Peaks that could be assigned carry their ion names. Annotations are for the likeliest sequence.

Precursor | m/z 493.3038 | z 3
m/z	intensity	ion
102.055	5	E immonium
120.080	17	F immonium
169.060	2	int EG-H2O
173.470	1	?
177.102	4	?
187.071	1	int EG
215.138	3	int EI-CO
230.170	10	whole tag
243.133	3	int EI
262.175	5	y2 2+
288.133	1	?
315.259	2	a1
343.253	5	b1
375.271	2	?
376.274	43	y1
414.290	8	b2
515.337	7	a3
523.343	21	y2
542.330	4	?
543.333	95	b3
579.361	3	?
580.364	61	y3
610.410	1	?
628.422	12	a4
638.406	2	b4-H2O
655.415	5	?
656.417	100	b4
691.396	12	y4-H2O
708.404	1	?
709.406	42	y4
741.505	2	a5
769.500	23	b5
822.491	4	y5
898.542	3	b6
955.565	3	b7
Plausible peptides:
* [TMT6plex]-LAEIIEGFK[TMT6plex] (0.99)
Chemical formula: C64[13C]8H118N12[15N]2O18
Calculated mass: 1476.8958 Da
Precursor error: -4.2 ppm
Share of listed intensity explained: 96%
Bond coverage: 8 of 8
Source protein: Autophagy-related protein (CTHT_0057390, G0SCI8)
Measured neutral mass: 1476.890 Da

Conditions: Sampled organism(s): Thermochaetoides thermophila. Sample details: strain: CGMCC 3.17990; material: mycelium; medium: CCM medium; time: 3 days growth; temperature: 30, 50 and 55 °C mixed in one TMT set; fraction: 12. The digestion used trypsin. Instrument: Q Exactive Plus; fragmentation: HCD.